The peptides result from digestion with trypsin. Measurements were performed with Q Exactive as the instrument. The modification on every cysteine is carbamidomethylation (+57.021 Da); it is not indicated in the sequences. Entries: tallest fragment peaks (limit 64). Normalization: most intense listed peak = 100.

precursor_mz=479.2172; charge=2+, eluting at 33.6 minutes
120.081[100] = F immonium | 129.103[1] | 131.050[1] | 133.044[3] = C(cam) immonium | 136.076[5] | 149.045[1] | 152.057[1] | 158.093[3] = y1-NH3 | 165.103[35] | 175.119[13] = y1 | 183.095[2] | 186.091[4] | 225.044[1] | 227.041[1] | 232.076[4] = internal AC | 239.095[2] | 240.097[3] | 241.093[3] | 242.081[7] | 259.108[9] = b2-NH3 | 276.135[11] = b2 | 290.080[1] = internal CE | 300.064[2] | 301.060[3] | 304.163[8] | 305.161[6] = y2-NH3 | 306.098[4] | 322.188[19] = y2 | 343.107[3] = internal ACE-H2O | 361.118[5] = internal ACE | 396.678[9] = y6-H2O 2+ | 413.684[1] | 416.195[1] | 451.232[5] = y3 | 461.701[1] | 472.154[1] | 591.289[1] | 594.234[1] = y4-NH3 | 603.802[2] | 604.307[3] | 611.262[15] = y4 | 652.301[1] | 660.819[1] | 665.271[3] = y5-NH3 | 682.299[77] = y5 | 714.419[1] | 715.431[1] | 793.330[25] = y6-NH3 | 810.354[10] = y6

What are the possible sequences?
FQACEFR
Reliability: very high